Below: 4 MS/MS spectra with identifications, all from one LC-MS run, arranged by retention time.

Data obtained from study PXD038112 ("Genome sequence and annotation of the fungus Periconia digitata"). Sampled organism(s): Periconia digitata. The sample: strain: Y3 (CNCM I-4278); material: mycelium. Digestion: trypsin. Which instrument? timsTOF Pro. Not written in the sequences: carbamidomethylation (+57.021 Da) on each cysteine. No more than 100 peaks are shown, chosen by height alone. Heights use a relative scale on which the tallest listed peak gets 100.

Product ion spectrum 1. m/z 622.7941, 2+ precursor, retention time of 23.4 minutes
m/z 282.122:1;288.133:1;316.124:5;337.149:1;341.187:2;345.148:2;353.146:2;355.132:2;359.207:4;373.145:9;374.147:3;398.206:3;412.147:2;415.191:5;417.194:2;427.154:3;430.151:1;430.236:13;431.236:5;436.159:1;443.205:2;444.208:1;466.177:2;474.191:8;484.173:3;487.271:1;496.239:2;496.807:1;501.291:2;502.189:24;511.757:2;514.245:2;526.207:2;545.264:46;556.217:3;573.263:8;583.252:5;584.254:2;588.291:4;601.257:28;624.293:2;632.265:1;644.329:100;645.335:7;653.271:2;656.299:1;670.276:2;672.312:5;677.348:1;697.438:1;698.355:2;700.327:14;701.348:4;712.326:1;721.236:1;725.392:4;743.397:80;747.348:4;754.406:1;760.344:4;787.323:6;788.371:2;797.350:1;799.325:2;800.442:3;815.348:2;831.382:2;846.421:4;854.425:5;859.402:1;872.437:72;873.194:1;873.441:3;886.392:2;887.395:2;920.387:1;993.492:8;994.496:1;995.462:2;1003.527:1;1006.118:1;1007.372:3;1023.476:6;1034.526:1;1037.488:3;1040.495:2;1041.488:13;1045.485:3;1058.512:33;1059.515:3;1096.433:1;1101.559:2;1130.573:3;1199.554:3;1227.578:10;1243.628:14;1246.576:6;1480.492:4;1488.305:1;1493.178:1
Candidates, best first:
1. GEWEVVDAPSR | very strong, 99%
Mass error: -7.8 ppm; Neutral mass: 1243.574 Da
Ion assignments:
288.133: internal-EW-CO
316.124: internal-EW
341.187: y3-H2O
345.148: a3
355.132: b3-H2O
359.207: y3
373.145: b3
374.147: b3 iso1
415.191: internal-WEV
430.236: y4
431.236: y4 iso1
474.191: a4
484.173: b4-H2O
502.189: b4
545.264: y5
573.263: a5
583.252: b5-H2O
584.254: b5-H2O iso1
601.257: b5
644.329: y6
645.335: y6 iso1
700.327: b6
725.392: y7-H2O
743.397: y7
797.350: b7-H2O
815.348: b7
854.425: y8-H2O
872.437: y8
873.441: y8 iso1
886.392: b8
887.395: b8 iso1
1040.495: y9-H2O
1041.488: y9-NH3
1058.512: y9
1059.515: y9 iso1

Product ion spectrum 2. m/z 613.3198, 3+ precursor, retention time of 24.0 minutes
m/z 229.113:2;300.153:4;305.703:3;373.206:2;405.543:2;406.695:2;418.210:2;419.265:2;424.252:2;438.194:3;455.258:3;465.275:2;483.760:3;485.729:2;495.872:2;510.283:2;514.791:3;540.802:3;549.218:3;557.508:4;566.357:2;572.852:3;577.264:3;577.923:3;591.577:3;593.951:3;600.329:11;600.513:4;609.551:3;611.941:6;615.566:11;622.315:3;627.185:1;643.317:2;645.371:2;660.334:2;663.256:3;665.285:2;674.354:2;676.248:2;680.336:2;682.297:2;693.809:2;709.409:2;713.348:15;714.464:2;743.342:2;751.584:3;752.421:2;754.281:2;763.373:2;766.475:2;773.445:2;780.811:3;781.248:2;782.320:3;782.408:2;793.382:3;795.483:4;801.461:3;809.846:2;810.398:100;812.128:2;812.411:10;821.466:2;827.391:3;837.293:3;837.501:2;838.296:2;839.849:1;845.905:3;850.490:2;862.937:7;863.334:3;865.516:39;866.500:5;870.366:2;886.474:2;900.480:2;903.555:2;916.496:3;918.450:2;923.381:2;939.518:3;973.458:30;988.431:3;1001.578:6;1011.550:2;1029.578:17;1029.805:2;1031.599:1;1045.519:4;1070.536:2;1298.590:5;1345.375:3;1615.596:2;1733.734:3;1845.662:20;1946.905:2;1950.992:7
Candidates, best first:
1. LNKPLDLAYPPNEPEK | strong, 90%
Mass error: -13.4 ppm; Neutral mass: 1836.938 Da
Ion assignments:
300.153: internal-DLA
373.206: y3
424.252: b8-H2O 2+
438.194: internal-PPNE
514.791: b9 2+
566.357: b5
713.348: y6
793.382: y7-NH3
810.398: y7
862.937: y15 2+
865.516: b8
973.458: y8
1011.550: b9-NH3

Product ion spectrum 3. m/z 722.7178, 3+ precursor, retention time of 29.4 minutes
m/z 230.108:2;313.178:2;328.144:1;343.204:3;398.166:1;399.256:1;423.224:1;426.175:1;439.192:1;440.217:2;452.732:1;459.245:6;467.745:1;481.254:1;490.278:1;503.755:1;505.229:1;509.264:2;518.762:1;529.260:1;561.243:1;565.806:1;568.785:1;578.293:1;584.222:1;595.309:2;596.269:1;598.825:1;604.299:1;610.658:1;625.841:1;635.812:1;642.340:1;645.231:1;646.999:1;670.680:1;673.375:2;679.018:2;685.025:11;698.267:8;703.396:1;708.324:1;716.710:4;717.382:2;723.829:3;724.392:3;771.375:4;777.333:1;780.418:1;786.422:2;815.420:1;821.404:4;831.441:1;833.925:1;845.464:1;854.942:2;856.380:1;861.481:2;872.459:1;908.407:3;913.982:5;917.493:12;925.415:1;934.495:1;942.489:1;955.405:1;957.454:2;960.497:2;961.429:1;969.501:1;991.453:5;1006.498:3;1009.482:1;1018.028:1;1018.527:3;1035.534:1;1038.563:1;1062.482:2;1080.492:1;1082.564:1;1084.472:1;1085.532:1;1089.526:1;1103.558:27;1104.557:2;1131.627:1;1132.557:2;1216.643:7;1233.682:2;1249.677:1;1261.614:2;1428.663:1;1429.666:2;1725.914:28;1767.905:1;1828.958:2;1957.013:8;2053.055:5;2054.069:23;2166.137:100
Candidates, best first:
1. LPETPGPELTLTPSKDELTK | strong, 90%
Mass error: -7.0 ppm; Neutral mass: 2165.132 Da
Ion assignments:
423.224: b4-H2O
459.245: y8 2+
490.278: y4
595.309: b6
673.375: y12 2+
685.025: y19 3+
716.710: parent-H2O 3+
786.422: y14 2+
821.404: b8
854.942: y16-NH3 2+
913.982: y17 2+
917.493: y8
934.495: b9
969.501: y18-H2O 2+
1018.028: y19-H2O 2+
1018.527: y9
1035.534: b10
1131.627: y10
1249.677: b12
1725.914: y16
2053.055: y19
2166.137: parent

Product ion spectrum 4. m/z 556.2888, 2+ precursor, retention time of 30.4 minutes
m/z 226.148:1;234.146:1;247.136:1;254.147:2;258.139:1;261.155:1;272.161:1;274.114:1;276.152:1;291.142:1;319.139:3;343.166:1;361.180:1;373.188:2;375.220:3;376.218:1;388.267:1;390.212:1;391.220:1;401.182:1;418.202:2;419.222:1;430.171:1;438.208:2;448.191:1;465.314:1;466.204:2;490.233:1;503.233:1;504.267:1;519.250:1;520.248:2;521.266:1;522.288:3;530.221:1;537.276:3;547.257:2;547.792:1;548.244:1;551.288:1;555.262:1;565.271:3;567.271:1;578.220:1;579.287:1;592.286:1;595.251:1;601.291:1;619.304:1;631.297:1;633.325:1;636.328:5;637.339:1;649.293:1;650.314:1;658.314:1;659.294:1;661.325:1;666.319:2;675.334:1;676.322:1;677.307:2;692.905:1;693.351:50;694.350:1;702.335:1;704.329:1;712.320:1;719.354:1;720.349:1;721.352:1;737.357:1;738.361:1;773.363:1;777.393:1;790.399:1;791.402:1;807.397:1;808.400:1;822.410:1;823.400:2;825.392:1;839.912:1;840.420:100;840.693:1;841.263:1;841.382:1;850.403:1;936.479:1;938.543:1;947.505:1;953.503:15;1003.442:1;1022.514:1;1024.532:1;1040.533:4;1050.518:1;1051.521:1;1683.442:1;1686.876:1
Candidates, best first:
1. ASIFGNFVEK | very strong, 99%
Mass error: -7.1 ppm; Neutral mass: 1110.563 Da
Ion assignments:
254.147: b3-H2O
258.139: y2-H2O
272.161: b3
276.152: y2
319.139: internal-FGN
375.220: y3
418.202: internal-GNFV
419.222: b4
466.204: internal-FGNF
522.288: y4
619.304: y5-NH3
636.328: y5
675.334: y6-H2O
676.322: y6-NH3
693.351: y6
694.350: y6 iso1
737.357: b7
738.361: b7 iso1
822.410: y7-H2O
823.400: y7-NH3
840.420: y7
936.479: y8-NH3
953.503: y8
1022.514: y9-H2O
1040.533: y9